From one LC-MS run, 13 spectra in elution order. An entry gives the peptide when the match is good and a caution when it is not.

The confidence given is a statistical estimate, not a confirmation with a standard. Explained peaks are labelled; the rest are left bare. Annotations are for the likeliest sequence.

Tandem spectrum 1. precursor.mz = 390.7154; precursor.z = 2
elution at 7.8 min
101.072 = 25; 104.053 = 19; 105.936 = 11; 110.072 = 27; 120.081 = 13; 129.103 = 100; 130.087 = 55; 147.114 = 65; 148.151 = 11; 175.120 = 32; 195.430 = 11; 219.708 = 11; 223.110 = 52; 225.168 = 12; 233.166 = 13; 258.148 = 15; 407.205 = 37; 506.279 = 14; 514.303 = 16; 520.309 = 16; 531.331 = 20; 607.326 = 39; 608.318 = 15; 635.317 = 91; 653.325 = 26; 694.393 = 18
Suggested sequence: no confident match
Precursor neutral mass: 779.416 Da

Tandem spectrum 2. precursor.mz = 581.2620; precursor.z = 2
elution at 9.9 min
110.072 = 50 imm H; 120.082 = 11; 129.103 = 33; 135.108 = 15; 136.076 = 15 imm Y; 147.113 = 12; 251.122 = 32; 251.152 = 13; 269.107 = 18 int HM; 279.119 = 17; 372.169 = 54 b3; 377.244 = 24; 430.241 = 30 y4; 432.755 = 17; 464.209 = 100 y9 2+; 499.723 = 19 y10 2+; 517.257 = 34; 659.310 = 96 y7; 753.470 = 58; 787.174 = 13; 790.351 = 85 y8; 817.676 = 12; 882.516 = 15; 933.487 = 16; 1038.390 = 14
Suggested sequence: YAHMGGDASPR
Assignment confidence: very strong
Modifications: none | Precursor error: +5.3 ppm | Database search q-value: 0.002 | Protein: Dissimilatory adenylylsulfate reductase alpha subunit (SAMN02745219_01758, A0A1M6GJN9) | Precursor neutral mass: 1160.509 Da

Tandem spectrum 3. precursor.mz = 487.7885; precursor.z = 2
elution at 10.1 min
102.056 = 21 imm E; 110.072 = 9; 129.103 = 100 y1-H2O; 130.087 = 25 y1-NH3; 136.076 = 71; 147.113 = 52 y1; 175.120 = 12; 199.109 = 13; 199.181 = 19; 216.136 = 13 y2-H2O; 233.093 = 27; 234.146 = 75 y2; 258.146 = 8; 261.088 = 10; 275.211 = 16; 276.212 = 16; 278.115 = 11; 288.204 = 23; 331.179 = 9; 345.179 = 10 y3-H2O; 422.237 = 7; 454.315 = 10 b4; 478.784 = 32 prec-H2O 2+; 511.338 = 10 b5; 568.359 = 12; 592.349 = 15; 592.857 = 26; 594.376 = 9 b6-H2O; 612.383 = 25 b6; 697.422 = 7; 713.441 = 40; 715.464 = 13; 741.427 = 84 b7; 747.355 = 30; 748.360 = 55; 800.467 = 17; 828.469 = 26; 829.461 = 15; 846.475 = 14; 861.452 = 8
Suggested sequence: RLLAGTESK
Assignment confidence: strong
Modifications: none | Precursor error: +7.0 ppm | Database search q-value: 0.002 | Protein: Glycerol-3-phosphate acyltransferase (plsY, A0A1M6HI56) | Precursor neutral mass: 973.562 Da

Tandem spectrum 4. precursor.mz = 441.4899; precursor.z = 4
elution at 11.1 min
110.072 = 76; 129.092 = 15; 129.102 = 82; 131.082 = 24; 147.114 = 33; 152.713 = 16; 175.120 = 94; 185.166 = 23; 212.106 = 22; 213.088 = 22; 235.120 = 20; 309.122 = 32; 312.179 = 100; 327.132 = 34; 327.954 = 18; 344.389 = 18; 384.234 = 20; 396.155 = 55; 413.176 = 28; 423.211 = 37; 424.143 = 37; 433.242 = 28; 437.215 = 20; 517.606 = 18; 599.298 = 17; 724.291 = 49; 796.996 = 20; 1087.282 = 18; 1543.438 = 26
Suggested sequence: not identified
Precursor neutral mass: 1761.930 Da

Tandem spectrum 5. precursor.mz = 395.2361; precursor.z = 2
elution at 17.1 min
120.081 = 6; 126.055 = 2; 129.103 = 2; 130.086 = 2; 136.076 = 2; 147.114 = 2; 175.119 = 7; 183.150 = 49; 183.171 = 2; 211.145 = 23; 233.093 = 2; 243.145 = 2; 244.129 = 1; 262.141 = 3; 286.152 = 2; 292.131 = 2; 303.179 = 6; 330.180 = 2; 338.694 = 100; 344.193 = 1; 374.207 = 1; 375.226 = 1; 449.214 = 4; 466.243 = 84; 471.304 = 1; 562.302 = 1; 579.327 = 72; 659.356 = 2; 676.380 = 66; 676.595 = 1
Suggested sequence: no reliable match
Precursor neutral mass: 788.458 Da

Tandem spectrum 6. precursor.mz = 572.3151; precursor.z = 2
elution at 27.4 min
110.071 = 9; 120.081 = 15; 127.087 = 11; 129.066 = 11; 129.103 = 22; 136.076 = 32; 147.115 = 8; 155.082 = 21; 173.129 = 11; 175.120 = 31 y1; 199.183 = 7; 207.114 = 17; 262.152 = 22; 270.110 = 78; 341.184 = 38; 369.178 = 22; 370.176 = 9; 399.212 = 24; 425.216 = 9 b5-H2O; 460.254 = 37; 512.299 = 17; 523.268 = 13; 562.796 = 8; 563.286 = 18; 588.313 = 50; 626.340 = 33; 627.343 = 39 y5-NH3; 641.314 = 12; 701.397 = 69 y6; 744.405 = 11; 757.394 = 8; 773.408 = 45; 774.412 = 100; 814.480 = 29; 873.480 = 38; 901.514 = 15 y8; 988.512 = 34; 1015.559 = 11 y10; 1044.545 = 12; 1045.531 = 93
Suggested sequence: QGGVTGENLLR
Assignment confidence: moderate
Precursor neutral mass: 1142.616 Da

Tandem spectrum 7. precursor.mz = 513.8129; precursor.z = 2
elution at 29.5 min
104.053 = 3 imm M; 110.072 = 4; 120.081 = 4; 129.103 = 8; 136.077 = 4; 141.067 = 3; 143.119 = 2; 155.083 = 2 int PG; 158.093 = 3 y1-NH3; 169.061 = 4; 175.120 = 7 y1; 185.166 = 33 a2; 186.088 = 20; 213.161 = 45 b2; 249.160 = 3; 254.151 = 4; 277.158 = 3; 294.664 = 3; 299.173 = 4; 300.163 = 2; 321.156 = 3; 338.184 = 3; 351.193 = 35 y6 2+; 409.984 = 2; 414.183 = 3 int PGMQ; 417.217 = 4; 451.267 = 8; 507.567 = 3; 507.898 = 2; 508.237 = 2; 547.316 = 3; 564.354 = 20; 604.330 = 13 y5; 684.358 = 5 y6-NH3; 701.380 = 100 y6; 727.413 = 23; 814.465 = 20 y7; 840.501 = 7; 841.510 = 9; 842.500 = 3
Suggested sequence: VIIPGMQIR
Assignment confidence: moderate
Precursor neutral mass: 1025.611 Da

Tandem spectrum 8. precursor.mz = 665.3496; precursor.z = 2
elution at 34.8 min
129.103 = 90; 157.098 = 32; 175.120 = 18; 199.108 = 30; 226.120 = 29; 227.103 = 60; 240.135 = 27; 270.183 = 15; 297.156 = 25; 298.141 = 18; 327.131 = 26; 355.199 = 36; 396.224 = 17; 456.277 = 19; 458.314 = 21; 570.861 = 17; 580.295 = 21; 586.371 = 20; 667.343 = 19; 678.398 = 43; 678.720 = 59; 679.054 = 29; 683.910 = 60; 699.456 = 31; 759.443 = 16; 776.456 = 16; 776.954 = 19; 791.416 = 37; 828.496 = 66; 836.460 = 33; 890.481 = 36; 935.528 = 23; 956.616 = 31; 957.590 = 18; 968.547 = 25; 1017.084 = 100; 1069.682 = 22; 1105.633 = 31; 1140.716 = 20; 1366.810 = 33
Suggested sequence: unidentified
Precursor neutral mass: 1328.685 Da

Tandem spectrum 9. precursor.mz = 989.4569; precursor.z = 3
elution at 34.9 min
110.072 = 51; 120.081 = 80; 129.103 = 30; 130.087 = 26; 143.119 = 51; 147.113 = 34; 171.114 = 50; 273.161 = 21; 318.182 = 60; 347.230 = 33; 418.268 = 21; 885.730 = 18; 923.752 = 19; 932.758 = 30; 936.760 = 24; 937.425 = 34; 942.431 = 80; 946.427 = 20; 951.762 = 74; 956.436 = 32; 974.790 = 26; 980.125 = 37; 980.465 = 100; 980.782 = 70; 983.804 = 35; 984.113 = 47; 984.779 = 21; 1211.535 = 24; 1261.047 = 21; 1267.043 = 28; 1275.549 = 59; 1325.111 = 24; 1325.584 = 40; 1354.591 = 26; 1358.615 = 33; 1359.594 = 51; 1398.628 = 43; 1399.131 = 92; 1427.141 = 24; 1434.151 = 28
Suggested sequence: no reliable match
Precursor neutral mass: 2965.349 Da

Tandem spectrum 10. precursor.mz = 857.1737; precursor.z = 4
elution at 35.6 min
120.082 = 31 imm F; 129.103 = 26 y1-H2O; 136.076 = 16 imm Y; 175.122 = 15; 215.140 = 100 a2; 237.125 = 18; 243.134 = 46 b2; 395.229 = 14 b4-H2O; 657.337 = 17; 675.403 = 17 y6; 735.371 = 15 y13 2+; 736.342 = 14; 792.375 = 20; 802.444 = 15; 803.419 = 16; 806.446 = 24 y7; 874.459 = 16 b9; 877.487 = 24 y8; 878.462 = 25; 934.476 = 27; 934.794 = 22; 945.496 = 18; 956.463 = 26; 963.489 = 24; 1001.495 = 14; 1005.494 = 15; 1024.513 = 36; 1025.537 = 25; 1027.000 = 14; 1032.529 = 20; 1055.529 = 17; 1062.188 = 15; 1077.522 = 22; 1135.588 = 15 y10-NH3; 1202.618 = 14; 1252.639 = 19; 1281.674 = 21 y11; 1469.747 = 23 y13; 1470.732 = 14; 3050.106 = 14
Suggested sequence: EIIGFGTGVGPHGENNYTISTEQFAMADITKK
Assignment confidence: weak
Precursor neutral mass: 3424.666 Da

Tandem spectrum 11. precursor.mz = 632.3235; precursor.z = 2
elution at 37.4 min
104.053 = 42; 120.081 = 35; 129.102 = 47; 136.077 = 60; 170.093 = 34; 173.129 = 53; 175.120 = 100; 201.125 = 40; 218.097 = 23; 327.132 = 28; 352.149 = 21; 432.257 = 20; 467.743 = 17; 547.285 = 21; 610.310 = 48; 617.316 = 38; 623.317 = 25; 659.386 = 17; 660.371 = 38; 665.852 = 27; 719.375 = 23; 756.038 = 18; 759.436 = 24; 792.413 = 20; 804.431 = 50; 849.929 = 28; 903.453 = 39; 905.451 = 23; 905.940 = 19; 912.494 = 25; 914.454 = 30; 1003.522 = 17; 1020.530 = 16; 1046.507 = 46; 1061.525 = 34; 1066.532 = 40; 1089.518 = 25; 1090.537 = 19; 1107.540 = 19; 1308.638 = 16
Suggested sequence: no reliable match
Precursor neutral mass: 1262.632 Da

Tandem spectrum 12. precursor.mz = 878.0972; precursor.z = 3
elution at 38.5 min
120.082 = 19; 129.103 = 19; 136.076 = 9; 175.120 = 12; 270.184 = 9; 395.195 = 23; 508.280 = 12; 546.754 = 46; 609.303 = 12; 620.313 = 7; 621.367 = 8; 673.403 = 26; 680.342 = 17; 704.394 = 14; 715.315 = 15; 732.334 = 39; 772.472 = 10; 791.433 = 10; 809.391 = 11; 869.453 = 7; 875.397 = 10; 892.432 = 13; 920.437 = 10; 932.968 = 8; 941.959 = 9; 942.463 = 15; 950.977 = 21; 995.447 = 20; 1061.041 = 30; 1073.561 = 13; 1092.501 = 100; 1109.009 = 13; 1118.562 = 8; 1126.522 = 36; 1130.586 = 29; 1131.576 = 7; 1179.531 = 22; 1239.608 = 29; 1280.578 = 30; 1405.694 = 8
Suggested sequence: not identified
Precursor neutral mass: 2631.270 Da

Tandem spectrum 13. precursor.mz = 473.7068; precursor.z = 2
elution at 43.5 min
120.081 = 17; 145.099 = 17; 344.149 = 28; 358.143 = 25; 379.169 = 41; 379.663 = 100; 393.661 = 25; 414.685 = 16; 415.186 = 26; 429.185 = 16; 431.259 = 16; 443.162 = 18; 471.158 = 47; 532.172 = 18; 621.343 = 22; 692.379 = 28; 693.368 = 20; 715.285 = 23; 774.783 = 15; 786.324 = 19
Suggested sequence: unknown
Precursor neutral mass: 945.399 Da

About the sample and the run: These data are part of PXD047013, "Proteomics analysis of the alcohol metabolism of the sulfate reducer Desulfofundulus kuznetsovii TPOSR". The biological source of the sample is Desulfofundulus sp. TPOSR. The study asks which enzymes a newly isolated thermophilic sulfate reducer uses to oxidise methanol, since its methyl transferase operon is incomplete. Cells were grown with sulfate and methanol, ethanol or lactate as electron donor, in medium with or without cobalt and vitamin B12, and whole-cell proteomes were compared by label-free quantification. Recorded for this sample: strain: TPOSR (DSM 110707); genome: GCF_011393055.1; material: cells; treatment: lactate (20 mM) as electron donor; time: mid-exponential phase. Proteolysis: trypsin. Setup: Orbitrap Exploris 480, HCD.